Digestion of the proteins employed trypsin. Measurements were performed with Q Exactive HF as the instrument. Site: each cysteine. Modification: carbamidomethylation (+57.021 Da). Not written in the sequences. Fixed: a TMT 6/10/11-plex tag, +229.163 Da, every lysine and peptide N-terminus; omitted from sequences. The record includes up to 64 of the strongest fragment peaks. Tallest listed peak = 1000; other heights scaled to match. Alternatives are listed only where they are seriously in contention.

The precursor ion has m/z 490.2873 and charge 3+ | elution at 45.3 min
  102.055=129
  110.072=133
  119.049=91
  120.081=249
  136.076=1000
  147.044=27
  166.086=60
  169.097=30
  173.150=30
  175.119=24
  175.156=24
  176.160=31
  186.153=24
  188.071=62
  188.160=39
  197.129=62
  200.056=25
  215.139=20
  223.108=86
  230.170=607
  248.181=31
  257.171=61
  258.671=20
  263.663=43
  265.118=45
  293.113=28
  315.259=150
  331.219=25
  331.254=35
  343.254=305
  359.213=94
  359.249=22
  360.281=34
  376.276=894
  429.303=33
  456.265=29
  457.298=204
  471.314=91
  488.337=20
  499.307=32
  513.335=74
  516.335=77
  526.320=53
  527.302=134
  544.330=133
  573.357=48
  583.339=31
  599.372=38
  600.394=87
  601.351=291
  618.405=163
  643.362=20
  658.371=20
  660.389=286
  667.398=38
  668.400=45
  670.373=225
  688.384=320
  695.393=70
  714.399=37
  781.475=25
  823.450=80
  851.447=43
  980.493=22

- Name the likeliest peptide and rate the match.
  #1 LNSGSYELK (almost certain, 99%)

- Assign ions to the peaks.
    102.055 immonium E
  136.076 immonium Y
  230.170 tag ion
  265.118 internal YE-CO
  293.113 internal YE
  315.259 a1
  343.254 b1
  359.249 y1-NH3
  376.276 y1
  429.303 a2
  457.298 b2
  516.335 a3
  526.320 b3-H2O
  527.302 b3-NH3
  544.330 b3
  573.357 a4
  583.339 b4-H2O
  600.394 y3-H2O
  601.351 b4
  618.405 y3
  660.389 a5
  670.373 b5-H2O
  688.384 b5
  823.450 a6
  851.447 b6
  980.493 b7

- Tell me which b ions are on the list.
  b1, b2, b3, b4, b5, b6 and b7.

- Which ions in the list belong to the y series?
  y1 and y3.